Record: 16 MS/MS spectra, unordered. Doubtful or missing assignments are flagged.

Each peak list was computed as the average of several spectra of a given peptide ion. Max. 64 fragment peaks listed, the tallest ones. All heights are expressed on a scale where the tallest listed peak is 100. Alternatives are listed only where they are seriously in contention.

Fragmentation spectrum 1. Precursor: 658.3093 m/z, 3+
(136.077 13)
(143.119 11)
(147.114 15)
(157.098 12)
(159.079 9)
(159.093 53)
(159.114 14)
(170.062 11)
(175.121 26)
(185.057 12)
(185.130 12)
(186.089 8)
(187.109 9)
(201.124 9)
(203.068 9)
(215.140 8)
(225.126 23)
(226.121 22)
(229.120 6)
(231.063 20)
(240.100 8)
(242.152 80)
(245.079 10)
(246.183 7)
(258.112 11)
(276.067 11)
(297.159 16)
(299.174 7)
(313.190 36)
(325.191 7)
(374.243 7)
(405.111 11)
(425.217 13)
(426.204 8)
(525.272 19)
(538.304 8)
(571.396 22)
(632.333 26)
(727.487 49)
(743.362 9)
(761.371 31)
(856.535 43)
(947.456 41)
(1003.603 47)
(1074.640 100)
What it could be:
1. DDTPQALDAVWEEEQVK (probable, 90%)
PTMs: none; From protein: Nitrate reductase molybdenum cofactor assembly chaperone NarJ (narJ, P0AF26); Position in protein: 184-200
Fragment matches: 147.114 y(1), 159.093 imm W, 203.068 a(2), 231.063 b(2), 246.183 y(2), 297.159 internal PQA, 313.190 internal QAL, 374.243 y(3), 525.272 internal PQALD, 632.333 y(5), 743.362 y(6)-H2O, 761.371 y(6), 947.456 y(7)

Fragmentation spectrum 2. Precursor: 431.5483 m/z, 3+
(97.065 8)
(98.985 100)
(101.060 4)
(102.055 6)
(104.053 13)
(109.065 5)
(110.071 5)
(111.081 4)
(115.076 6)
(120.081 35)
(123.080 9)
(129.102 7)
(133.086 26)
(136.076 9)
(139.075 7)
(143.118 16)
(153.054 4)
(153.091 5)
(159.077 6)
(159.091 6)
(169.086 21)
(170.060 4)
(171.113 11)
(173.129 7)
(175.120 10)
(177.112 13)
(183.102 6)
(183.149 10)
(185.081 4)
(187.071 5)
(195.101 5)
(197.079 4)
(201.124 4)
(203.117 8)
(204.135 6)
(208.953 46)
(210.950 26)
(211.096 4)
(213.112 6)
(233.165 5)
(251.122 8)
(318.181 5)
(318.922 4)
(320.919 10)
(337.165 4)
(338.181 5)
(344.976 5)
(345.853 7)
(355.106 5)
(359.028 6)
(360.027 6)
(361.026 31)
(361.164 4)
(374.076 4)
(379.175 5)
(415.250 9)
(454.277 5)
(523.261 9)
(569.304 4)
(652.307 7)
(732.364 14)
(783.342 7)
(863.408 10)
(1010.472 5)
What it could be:
1. DALPLMENAYR (probable, 90%)
PTMs: none; From protein: Outer membrane protein assembly factor BamD (bamD, P0AC02); Position in protein: 213-223
Fragment matches: 102.055 imm E, 104.053 imm M, 136.076 imm Y, 159.077 a(2), 175.120 y(1), 187.071 b(2), 338.181 y(2), 523.261 y(4), 652.307 y(5), 783.342 y(6)

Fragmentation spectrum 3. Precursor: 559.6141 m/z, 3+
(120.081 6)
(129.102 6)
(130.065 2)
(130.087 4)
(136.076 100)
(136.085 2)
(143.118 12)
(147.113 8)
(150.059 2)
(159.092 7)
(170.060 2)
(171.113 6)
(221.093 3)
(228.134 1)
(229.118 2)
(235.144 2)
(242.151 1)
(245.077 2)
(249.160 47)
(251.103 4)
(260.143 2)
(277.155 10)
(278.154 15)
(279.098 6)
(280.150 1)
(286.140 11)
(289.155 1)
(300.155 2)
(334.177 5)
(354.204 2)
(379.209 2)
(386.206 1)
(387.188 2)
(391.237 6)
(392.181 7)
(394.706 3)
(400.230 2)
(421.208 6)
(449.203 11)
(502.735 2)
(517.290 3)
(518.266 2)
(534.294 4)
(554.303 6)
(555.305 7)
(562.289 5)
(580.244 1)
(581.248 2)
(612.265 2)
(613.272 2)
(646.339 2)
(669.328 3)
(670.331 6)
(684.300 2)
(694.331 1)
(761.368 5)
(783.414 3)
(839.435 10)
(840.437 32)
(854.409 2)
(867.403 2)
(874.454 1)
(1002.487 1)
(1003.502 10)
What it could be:
1. AVGFWQNLDELQEK (probable, 90%)
PTMs: none; From protein: Glycerol kinase (glpK, P0A6F3); Position in protein: 451-464
Fragment matches: 120.081 imm F, 129.102 y(1)-H2O, 130.087 y(1)-NH3, 143.118 a(2), 147.113 y(1), 159.092 imm W, 171.113 b(2), 228.134 b(3), 386.206 y(3)-H2O, 387.188 y(3)-NH3, 646.339 y(5), 761.368 y(6), 874.454 y(7)

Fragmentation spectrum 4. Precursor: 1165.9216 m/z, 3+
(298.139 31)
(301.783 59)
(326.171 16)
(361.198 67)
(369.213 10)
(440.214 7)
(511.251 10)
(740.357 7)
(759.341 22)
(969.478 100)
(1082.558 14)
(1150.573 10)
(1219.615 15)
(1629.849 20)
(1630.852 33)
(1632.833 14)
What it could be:
1. APEVNGTALTIEPGTGLEQGGQGVHIPLPEGDWR (probable, 90%)
PTMs: none; From protein: Inner membrane protein CreD (creD, P08369); Position in protein: 158-191
Fragment matches: 298.139 b(3), 326.171 internal PEV, 361.198 y(2), 440.214 internal PEVN, 511.251 b(5), 740.357 b(8), 759.341 y(6), 969.478 y(8), 1082.558 y(9), 1150.573 y(22) 2+, 1219.615 y(10)

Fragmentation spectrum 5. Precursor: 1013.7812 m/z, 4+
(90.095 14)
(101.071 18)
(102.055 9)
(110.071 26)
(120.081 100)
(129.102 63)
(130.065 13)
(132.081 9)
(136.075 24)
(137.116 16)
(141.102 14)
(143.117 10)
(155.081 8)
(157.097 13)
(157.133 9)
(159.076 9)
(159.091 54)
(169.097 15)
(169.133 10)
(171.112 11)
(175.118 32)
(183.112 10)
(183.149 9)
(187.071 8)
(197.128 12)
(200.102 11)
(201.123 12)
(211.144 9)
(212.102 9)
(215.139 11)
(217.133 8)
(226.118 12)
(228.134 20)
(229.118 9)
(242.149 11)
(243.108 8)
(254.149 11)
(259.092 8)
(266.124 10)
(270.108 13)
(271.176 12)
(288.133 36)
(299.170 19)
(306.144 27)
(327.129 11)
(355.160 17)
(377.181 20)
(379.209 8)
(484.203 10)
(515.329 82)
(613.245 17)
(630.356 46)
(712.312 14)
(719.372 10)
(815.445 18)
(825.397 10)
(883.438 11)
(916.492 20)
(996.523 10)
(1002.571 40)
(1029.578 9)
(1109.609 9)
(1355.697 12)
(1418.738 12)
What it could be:
1. ASFALQGAHLLSWKPAGEEEVLWLSNNTPFKN[+0.9840]GVAIR (probable, 90%)
PTMs: deamidation on N32; From protein: Putative glucose-6-phosphate 1-epimerase (yeaD, P39173); Position in protein: 38-74
Fragment matches: 101.071 imm Q, 102.055 imm E, 110.071 imm H, 120.081 imm F, 129.102 internal GV-CO, 141.102 internal PA-CO, 143.117 internal VA-CO, 157.097 internal GV, 159.076 b(2), 159.091 imm W, 169.097 internal PA, 171.112 internal VA, 175.118 y(1), 183.112 internal LS-H2O, 187.071 internal GE, 201.123 internal LS, 226.118 internal PAG, 228.134 internal GVA, 229.118 internal EV, 242.149 internal LQ, 259.092 internal EE, 266.124 internal GAH, 271.176 y(2)-NH3, 288.133 b(3)-H2O, 299.170 internal LQG, 306.144 b(3), 355.160 internal PAGE, 377.181 b(4), 379.209 internal GAHL, 484.203 internal PAGEE, 515.329 y(5), 613.245 internal PAGEEE, 630.356 y(6), 883.438 b(9), 996.523 b(10), 1002.571 y(9), 1109.609 b(11), 1418.738 y(13)

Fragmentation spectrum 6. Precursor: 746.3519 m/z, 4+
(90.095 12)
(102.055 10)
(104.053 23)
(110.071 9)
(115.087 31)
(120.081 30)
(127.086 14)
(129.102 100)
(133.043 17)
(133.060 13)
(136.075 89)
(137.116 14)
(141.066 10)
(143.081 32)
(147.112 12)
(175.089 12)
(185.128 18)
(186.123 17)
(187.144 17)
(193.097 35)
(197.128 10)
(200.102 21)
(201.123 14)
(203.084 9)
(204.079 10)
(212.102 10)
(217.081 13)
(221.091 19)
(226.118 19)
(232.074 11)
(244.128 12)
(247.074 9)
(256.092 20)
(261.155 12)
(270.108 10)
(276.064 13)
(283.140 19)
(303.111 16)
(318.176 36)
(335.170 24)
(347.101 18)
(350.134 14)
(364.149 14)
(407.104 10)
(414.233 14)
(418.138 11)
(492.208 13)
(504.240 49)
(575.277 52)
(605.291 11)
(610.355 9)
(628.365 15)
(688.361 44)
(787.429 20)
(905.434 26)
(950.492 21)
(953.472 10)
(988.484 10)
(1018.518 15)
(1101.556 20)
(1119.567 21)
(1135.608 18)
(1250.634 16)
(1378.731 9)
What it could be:
1. DITLAM[+15.9949]DC[+57.0215]AASEFYKDGKYVLAGEGNK (probable, 90%)
PTMs: oxidation on M6 and carbamidomethylation on C8; From protein: Enolase (eno, P0A6P9); Position in protein: 240-266
Fragment matches: 102.055 imm E, 104.053 imm M, 120.081 imm F, 129.102 y(1)-H2O, 133.043 imm C(cam), 136.075 imm Y, 147.112 y(1), 201.123 a(2), 244.128 y(2)-NH3, 261.155 y(2), 303.111 internal C[+57.0215]AA, 318.176 y(3), 347.101 internal DC[+57.0215]A, 364.149 internal SEF, 418.138 internal DC[+57.0215]AA, 504.240 y(5), 575.277 y(6), 688.361 y(7), 787.429 y(8), 950.492 y(9), 988.484 y(18) 2+, 1135.608 y(11), 1250.634 y(12), 1378.731 y(13)

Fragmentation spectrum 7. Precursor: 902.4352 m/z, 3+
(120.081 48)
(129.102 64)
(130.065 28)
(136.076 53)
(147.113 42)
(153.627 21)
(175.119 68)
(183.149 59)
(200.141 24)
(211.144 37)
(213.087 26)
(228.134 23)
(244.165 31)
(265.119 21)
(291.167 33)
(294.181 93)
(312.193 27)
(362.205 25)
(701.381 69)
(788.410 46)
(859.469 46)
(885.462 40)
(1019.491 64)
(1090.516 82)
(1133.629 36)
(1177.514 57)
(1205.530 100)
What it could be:
1. DERYPTQSPMPLTVAC[+57.0215]ASPELASGK (probable, 90%)
PTMs: carbamidomethylation on C16; From protein: Ribonuclease E (rne, P21513); Position in protein: 817-841
Fragment matches: 129.102 y(1)-H2O, 136.076 imm Y, 147.113 y(1), 183.149 internal PL-CO, 211.144 internal PL, 291.167 y(3), 294.181 internal PLT-H2O, 312.193 internal PLT, 362.205 y(4), 701.381 y(7), 788.410 y(8), 859.469 y(9), 1019.491 y(10), 1090.516 y(11), 1205.530 b(10)

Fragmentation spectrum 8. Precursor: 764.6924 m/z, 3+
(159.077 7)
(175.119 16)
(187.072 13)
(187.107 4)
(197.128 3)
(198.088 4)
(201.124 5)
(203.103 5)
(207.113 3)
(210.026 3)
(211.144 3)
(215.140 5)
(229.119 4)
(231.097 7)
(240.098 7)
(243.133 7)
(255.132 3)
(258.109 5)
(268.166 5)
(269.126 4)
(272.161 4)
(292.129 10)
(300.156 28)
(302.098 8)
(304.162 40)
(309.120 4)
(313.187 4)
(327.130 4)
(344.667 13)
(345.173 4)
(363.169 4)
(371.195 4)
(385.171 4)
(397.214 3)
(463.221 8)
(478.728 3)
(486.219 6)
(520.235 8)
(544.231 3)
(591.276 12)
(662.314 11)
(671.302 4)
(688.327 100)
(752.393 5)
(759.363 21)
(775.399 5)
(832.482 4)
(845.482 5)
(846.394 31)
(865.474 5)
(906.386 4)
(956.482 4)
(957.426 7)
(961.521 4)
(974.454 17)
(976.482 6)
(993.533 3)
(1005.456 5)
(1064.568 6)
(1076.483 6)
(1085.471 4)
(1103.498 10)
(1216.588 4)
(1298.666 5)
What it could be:
1. DALYQAIDDALEQSAPATDER (secure, 99%)
PTMs: none; From protein: Transcriptional regulatory protein GlrR (glrR, P0AFU4); Position in protein: 111-131
Fragment matches: 159.077 a(2), 175.119 y(1), 187.072 b(2), 201.124 internal ID-CO, 215.140 internal LE-CO, 229.119 internal ID, 240.098 internal EQ-H2O, 243.133 internal LE, 258.109 internal EQ, 272.161 a(3), 292.129 internal YQ, 300.156 b(3), 302.098 internal DDA, 304.162 y(2), 313.187 internal QAI, 344.667 y(6) 2+, 345.173 y(6) 2+ isotope, 363.169 internal YQA, 371.195 internal LEQ, 385.171 internal PATD, 463.221 b(4), 478.728 y(9)-H2O 2+, 520.235 y(4), 591.276 b(5), 662.314 b(6), 671.302 y(6)-NH3, 688.327 y(6), 759.363 y(7), 775.399 b(7), 846.394 y(8), 957.426 y(9)-NH3, 974.454 y(9), 1005.456 b(9), 1076.483 b(10), 1103.498 y(10), 1216.588 y(11)

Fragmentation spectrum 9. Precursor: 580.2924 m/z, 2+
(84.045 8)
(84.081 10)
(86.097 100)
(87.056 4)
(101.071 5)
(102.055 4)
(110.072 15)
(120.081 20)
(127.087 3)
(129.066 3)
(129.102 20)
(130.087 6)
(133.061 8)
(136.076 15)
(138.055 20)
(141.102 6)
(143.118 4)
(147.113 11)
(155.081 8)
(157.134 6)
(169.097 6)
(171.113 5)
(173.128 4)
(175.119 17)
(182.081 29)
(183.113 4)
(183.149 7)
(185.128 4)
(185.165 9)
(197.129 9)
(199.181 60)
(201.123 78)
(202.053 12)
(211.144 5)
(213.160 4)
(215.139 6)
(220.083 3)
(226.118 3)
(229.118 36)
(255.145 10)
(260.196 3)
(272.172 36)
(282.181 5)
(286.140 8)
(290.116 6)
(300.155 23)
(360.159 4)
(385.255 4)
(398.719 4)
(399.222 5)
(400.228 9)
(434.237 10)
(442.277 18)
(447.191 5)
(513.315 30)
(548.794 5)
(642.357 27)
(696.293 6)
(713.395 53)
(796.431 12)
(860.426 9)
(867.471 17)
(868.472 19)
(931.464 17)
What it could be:
1. DIAM[+15.9949]AEAGIPR (secure, 99%)
PTMs: oxidation on M4; From protein: Signaling pathway modulator ZraP (zraP, P0AAA9); Position in protein: 109-119
Fragment matches: 84.045 imm E-H2O, 86.097 imm L/I, 101.071 internal AG-CO, 102.055 imm E, 129.066 internal AG, 143.118 internal GI-CO, 157.134 internal IA-CO, 171.113 internal GI, 175.119 y(1), 183.149 internal IP-CO, 185.128 internal IA, 201.123 a(2), 211.144 internal IP, 229.118 b(2), 255.145 y(2)-NH3, 272.172 y(2), 290.116 internal AM[+15.9949]A, 300.155 b(3), 385.255 y(3), 442.277 y(4), 447.191 b(4), 513.315 y(5), 642.357 y(6), 713.395 y(7), 796.431 y(8)-CH4SO, 860.426 y(8), 867.471 y(9)-CH4SO, 868.472 y(9)-CH4SO isotope, 931.464 y(9)

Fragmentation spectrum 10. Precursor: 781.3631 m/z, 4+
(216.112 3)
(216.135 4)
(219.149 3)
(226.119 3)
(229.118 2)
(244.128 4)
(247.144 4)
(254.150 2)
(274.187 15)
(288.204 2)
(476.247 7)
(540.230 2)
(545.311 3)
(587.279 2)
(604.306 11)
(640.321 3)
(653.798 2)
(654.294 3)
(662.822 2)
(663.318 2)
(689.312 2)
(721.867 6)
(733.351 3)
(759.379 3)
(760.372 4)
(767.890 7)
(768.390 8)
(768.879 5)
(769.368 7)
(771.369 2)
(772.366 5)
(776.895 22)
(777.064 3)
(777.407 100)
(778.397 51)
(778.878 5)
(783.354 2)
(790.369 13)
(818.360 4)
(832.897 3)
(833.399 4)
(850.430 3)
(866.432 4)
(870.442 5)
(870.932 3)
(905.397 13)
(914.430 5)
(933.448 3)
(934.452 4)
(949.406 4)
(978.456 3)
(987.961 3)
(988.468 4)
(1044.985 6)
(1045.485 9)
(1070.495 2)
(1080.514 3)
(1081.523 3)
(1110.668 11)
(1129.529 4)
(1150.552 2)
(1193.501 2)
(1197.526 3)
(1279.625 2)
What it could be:
1. ATVDKPC[+57.0215]PVNM[+15.9949]TNHVYFNLDGEQSDVR (probable, 90%)
PTMs: carbamidomethylation on C7 and oxidation on M11; From protein: Aldose 1-epimerase (galM, P0A9C3); Position in protein: 162-188
Fragment matches: 254.150 b(3)-H2O, 274.187 y(2), 476.247 y(4), 587.279 y(5)-NH3, 604.306 y(5), 733.351 y(6), 771.369 y(13) 2+, 772.366 b(7), 790.369 y(7), 905.397 y(8)

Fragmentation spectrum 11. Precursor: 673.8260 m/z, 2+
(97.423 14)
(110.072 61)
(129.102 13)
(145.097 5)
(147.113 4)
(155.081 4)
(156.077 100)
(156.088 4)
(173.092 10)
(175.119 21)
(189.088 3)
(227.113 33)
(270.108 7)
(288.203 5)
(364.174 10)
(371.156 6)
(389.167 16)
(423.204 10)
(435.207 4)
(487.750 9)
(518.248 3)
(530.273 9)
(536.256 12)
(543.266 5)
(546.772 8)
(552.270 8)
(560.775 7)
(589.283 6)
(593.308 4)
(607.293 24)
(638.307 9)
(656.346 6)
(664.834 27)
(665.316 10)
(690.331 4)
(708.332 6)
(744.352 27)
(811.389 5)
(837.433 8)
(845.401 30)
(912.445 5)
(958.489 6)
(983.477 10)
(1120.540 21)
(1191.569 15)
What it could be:
1. ATDTLTHATAHAH (secure, 99%)
PTMs: none; From protein: Cytochrome bo(3) ubiquinol oxidase subunit 3 (cyoC, P0ABJ3); Position in protein: 2-14
Fragment matches: 110.072 imm H, 145.097 a(2), 155.081 b(2)-H2O, 156.077 y(1), 173.092 b(2), 227.113 y(2), 270.108 b(3)-H2O, 364.174 y(3), 371.156 b(4)-H2O, 389.167 b(4), 423.204 y(8) 2+, 435.207 y(4), 518.248 y(5)-H2O, 530.273 y(10) 2+, 536.256 y(5), 560.775 b(11) 2+, 589.283 y(6)-H2O, 607.293 y(6), 638.307 y(12) 2+, 665.316 parent-NH3 2+, 744.352 y(7), 811.389 b(8), 845.401 y(8), 912.445 b(9), 958.489 y(9), 983.477 b(10), 1120.540 b(11), 1191.569 b(12)

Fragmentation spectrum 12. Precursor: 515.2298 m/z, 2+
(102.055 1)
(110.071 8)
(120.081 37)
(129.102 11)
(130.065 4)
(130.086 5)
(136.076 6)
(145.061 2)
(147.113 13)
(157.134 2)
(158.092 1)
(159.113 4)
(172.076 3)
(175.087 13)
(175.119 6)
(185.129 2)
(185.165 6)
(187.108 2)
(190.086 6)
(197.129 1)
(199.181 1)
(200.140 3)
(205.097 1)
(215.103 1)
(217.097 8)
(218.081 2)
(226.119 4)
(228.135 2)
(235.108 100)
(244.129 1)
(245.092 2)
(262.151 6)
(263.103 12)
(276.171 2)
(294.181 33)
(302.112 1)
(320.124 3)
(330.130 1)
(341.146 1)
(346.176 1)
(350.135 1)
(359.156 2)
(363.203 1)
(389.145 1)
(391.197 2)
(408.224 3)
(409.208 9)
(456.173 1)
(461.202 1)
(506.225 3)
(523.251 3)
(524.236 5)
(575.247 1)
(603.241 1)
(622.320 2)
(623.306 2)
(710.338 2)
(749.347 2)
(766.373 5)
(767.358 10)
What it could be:
1. DFGSVDN[+0.9840]FK (secure, 99%)
PTMs: deamidation on N7; From protein: Superoxide dismutase [Mn] (sodA, P00448); Position in protein: 106-114
Fragment matches: 120.081 imm F, 129.102 y(1)-H2O, 130.086 y(1)-NH3, 145.061 internal GS, 147.113 y(1), 159.113 internal SV-CO, 187.108 internal SV, 205.097 internal FG, 215.103 internal VD, 226.119 internal GSV-H2O, 235.108 a(2), 244.129 internal GSV, 245.092 b(2)-H2O, 263.103 b(2), 276.171 y(2)-H2O, 294.181 y(2), 302.112 b(3)-H2O, 320.124 b(3), 330.130 internal VDN[+0.9840], 359.156 internal GSVD, 389.145 b(4)-H2O, 391.197 y(3)-H2O, 409.208 y(3), 506.225 b(5), 524.236 y(4), 603.241 b(6)-H2O, 623.306 y(5), 710.338 y(6), 749.347 y(7)-H2O, 767.358 y(7)

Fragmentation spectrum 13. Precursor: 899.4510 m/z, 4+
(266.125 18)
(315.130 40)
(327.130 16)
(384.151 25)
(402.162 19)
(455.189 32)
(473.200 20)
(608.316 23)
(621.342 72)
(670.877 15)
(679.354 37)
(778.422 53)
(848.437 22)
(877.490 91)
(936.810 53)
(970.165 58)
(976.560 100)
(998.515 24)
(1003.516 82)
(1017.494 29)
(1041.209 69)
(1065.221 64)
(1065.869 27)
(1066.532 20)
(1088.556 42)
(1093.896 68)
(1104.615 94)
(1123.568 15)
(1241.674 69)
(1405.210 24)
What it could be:
1. DAQSALTVSETTFGRDFN[+0.9840]EALVHQVVVAYAAGAR (probable, 90%)
PTMs: deamidation on N18; From protein: Large ribosomal subunit protein uL4 (rplD, P60723); Position in protein: 7-40
Fragment matches: 266.125 internal HQ, 315.130 b(3), 384.151 b(4)-H2O, 402.162 b(4), 455.189 b(5)-H2O, 473.200 b(5), 608.316 y(6), 621.342 y(12) 2+, 670.877 y(13) 2+, 679.354 y(7), 778.422 y(8), 877.490 y(9), 970.165 y(27) 3+, 976.560 y(10), 1065.221 y(30) 3+, 1104.615 y(11), 1241.674 y(12), 1405.210 y(26) 2+

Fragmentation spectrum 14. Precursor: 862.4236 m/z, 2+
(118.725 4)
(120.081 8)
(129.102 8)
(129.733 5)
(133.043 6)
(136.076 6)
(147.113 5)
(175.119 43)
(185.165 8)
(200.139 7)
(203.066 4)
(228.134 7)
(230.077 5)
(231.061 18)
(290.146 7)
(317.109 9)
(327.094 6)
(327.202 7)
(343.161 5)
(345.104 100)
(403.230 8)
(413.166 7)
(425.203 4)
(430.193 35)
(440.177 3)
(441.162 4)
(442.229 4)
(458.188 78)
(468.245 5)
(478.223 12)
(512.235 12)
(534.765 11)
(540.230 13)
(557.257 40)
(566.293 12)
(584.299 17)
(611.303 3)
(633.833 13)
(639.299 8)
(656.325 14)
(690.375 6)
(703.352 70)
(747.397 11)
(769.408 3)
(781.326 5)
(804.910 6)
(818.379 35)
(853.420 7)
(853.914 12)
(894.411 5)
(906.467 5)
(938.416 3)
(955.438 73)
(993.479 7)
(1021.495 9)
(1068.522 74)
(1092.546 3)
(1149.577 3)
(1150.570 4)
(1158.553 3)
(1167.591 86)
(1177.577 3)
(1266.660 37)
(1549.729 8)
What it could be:
1. DDNLVVLHDHYLDR (secure, 99%)
PTMs: none; From protein: Glycerophosphodiester phosphodiesterase, periplasmic (glpQ, P09394); Position in protein: 71-84
Fragment matches: 136.076 imm Y, 175.119 y(1), 200.139 internal NL-CO, 203.066 a(2), 228.134 internal NL, 230.077 internal DN, 231.061 b(2), 290.146 y(2), 317.109 a(3), 327.094 b(3)-H2O, 327.202 internal NLV, 343.161 internal DNL, 345.104 b(3), 403.230 y(3), 430.193 a(4), 440.177 b(4)-H2O, 441.162 b(4)-NH3, 442.229 internal DNLV, 458.188 b(4), 478.223 y(7) 2+, 534.765 y(8) 2+, 540.230 b(5)-NH3, 557.257 b(5), 566.293 y(4), 584.299 y(9) 2+, 633.833 y(10) 2+, 639.299 b(6)-NH3, 656.325 b(6), 690.375 y(11) 2+, 703.352 y(5), 747.397 y(12) 2+, 769.408 b(7), 804.910 y(13) 2+, 818.379 y(6), 853.420 parent-H2O 2+, 853.914 parent-NH3 2+, 906.467 b(8), 938.416 y(7)-NH3, 955.438 y(7), 1021.495 b(9), 1068.522 y(8), 1149.577 y(9)-H2O, 1150.570 y(9)-NH3, 1158.553 b(10), 1167.591 y(9), 1266.660 y(10), 1549.729 b(13)

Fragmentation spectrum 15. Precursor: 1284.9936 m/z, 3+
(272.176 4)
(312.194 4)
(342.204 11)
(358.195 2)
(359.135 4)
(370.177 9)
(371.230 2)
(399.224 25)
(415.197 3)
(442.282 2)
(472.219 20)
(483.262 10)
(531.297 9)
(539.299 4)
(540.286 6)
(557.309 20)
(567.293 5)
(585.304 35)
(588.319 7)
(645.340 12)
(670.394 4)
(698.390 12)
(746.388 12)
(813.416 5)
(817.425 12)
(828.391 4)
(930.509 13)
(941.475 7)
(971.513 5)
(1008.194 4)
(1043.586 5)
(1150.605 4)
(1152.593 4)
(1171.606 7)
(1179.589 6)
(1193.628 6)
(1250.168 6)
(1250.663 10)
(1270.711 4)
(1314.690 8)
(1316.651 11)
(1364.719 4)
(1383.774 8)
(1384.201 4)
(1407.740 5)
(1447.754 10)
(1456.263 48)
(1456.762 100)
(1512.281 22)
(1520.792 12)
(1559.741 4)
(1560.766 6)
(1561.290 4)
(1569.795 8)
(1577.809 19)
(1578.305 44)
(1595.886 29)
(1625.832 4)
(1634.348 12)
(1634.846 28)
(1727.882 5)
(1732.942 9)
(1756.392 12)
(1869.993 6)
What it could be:
1. DLIGWIDQPSVELSN[+0.9840]ALMHHPDINLILATGGPGMVK (secure, 99%)
PTMs: deamidation on N15; From protein: Bifunctional aldehyde-alcohol dehydrogenase AdhE (adhE, P0A9Q7); Position in protein: 165-200
Fragment matches: 342.204 b(3), 371.230 a(4), 399.224 b(4), 415.197 internal WID, 472.219 internal GWID, 531.297 y(5), 557.309 a(5), 567.293 b(5)-H2O, 585.304 b(5), 588.319 y(6), 645.340 y(7), 670.394 a(6), 698.390 b(6), 746.388 y(8), 813.416 b(7), 817.425 y(9), 930.509 y(10), 941.475 b(8), 1043.586 y(11), 1150.605 y(22) 2+, 1250.663 y(24) 2+, 1270.711 y(13), 1364.719 y(26) 2+, 1447.754 y(28)-H2O 2+, 1456.762 y(28) 2+, 1512.281 y(29)-NH3 2+, 1520.792 y(29) 2+, 1569.795 y(30)-NH3 2+, 1578.305 y(30) 2+, 1595.886 y(16), 1625.832 y(31)-H2O 2+, 1634.846 y(31) 2+, 1727.882 y(32) 2+, 1732.942 y(17), 1756.392 y(33) 2+, 1869.993 y(18)

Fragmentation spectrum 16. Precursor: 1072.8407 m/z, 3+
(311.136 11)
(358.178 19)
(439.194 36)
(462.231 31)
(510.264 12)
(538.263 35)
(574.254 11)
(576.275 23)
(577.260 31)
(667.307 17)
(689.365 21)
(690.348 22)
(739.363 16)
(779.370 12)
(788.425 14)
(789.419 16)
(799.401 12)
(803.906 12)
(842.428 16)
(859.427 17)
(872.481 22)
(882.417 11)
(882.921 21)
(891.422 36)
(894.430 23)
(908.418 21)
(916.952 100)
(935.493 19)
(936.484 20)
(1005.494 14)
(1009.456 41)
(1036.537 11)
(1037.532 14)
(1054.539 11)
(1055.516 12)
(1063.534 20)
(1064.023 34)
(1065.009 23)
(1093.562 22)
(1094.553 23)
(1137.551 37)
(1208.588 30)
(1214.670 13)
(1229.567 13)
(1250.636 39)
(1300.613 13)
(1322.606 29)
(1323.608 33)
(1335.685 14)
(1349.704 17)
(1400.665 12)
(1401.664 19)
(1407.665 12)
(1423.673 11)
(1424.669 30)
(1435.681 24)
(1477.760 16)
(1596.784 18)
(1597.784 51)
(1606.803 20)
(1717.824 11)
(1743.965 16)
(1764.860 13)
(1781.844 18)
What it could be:
1. DIKEQEVYMGEIPLM[+15.9949]TDN[+0.9840]GTFVINGTER (uncertain, 60%)
2. DIKEQEVYMGEIPLM[+15.9949]TDNGTFVIN[+0.9840]GTER (uncertain, 40%)
From protein: DNA-directed RNA polymerase subunit beta (rpoB, P0A8V2); Position in protein: 116-143
Fragment matches, assuming the first: 358.178 internal PLM[+15.9949], 462.231 y(4), 510.264 y(9)-NH3 2+, 574.254 internal PLM[+15.9949]TD, 576.275 y(5), 689.365 y(6), 788.425 y(7), 842.428 b(7), 859.427 y(16)-CH4SO 2+, 882.417 y(16)-H2O 2+, 882.921 y(16)-NH3 2+, 891.422 y(16) 2+, 935.493 y(8), 936.484 y(8) isotope, 1005.494 b(8), 1036.537 y(9), 1037.532 y(9) isotope, 1093.562 y(10), 1094.553 y(10) isotope, 1208.588 y(11), 1322.606 b(11), 1323.608 y(12), 1407.665 y(13)-NH3, 1424.669 y(13), 1435.681 b(12), 1717.824 y(16)-CH4SO, 1781.844 y(16)

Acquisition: The sample derives from Escherichia coli. Fragmentation type: HCD.